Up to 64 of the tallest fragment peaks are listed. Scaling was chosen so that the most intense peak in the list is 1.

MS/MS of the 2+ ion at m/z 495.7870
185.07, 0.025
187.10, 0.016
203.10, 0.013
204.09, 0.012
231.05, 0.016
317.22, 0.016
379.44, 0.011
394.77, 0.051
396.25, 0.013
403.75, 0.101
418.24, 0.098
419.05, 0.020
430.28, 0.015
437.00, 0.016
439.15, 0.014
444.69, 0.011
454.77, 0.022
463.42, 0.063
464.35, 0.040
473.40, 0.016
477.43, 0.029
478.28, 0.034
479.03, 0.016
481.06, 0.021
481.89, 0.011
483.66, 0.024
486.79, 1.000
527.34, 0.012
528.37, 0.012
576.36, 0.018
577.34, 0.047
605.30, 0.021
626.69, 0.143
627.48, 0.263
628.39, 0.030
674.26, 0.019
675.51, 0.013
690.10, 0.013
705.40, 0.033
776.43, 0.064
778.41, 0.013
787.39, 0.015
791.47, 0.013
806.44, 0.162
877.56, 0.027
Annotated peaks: 486.79 (precursor-H2O++), 806.44 (y7), 403.75 (y7++), 577.34 (y5), 705.40 (y6), 877.56 (y8), 185.07 (b2)
Interpretation: IATQLM[Oxidation]LGK
Confidence: 0.99
Next best: nothing close
Mods: oxidation on M6 | Theoretical neutral mass: 989.5580 Da | Error: +1.5 ppm | Explained intensity: 53% | Cleavages seen: 4 of 8 | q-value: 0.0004 | Observed mass: 989.559 Da | Order not shown by the fragments: L5-K9

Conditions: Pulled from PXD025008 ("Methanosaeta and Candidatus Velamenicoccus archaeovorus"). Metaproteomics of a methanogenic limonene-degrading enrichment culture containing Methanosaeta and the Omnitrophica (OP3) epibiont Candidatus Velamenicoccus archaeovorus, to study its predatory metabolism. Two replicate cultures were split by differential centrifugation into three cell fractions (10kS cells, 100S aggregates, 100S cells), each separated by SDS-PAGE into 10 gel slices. Conditions of this sample: run type: fraction series; organism: Methanosaeta and Candidatus Velamenicoccus archaeovorus (enrichment culture); material: cells; medium: methanogenic medium with limonene as carbon source; extract: 10 000 S pellet (10kS cells); fraction: gel slice 02. The digesting enzyme was trypsin. Acquisition details: instrument LTQ Orbitrap Velos, fragmentation CID. Expect fragment mass errors of up to 0.5 m/z.